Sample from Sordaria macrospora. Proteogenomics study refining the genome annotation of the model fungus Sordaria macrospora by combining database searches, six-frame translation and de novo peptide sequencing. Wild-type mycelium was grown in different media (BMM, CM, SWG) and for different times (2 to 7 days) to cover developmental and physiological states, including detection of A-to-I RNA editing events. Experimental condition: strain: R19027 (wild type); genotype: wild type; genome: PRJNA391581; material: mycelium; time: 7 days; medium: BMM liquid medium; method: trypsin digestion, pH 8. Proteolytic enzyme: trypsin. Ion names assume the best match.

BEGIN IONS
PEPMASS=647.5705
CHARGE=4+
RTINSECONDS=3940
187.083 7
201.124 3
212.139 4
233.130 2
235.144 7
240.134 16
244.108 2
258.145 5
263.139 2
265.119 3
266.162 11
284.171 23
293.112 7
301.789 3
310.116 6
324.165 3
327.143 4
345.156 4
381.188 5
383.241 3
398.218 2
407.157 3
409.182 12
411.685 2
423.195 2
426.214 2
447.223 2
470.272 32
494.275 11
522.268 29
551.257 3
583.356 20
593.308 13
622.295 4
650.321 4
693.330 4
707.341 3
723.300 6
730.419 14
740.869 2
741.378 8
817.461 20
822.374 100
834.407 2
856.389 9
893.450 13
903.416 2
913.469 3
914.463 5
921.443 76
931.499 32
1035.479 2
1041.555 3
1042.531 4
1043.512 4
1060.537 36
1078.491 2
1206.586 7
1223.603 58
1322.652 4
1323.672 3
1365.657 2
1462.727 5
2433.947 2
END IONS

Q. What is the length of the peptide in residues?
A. 24 amino acid residues.

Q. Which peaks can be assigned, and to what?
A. [(284.171, "y2"), (383.241, "y3"), (470.272, "y4"), (583.356, "y5"), (730.419, "y6"), (817.461, "y7"), (931.499, "y8"), (1060.537, "y9"), (1223.603, "y10"), (1322.652, "y11"), (740.869, "y13++"), (409.182, "b4"), (522.268, "b5"), (593.308, "b6"), (650.321, "b7"), (707.341, "b8"), (822.374, "b9"), (411.685, "b9++"), (921.443, "b10"), (266.162, "y2-H2O"), (914.463, "y8-NH3"), (1042.531, "y9-H2O"), (1043.512, "y9-NH3"), (1206.586, "y10-NH3"), (1462.727, "y13-H2O"), (903.416, "b10-H2O"), (381.188, "a4"), (494.275, "a5"), (893.450, "a10"), (201.124, "internal-TV"), (235.144, "internal-VY-CO"), (240.134, "internal-GTV-H2O"), (244.108, "internal-WG"), (258.145, "internal-GTV"), (263.139, "internal-VY"), (265.119, "internal-YE-CO"), (293.112, "internal-YE"), (310.116, "internal-GDH"), (324.165, "internal-SVH"), (327.143, "internal-WGT-H2O"), (345.156, "internal-WGT"), (407.157, "internal-YEN"), (423.195, "internal-GDHI")]

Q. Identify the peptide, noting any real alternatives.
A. {"VGDHIAGGDVWGTVYENSFISVHK": 0.99}